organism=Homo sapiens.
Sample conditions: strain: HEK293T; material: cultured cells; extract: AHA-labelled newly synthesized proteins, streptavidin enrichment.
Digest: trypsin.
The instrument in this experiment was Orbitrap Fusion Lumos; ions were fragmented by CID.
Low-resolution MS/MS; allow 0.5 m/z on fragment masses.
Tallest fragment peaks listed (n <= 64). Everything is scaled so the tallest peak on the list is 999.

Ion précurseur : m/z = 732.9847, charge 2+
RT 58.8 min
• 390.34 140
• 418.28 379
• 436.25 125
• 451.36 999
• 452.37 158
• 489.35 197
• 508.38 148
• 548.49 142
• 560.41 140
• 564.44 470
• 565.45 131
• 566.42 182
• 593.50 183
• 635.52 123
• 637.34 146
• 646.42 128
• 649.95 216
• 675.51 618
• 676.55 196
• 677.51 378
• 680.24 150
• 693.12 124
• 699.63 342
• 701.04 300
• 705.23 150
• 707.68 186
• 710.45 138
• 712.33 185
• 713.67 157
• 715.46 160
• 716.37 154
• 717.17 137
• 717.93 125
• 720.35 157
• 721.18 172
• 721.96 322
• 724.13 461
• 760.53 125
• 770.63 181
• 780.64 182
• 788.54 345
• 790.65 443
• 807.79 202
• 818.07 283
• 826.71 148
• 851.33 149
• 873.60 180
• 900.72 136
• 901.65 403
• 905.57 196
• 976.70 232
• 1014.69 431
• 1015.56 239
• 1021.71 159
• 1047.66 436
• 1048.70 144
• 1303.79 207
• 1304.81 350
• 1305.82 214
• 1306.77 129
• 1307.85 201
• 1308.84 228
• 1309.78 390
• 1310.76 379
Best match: (+304.21)-IAADILIK(+304.21) 0.99
Mods: a TMTpro tag on the N-terminus and a TMTpro tag on K8 | Molecular formula: C56[13C]14H123N11[15N]4O17 | Monoisotopic mass: 1463.9572 Da | Precursor mass error: -1.6 ppm | Species: Homo sapiens | Neutral mass: 1463.955 Da
Fragment matches: a1 (390.34), b1 (418.28), y1 (451.36), y1 M+1 (452.37), b2 (489.35), b3 (560.41), y2 (564.44), y2 M+1 (565.45), b4 (675.51), b4 M+1 (676.55), y3 (677.51), precursor-H2O 2+ (724.13), a5 (760.53), b5 (788.54), y4 (790.65), a6 (873.60), b6 (901.65), y5 (905.57), y6 (976.70), b7 (1014.69), b7 M+1 (1015.56), y7 (1047.66), y7 M+1 (1048.70)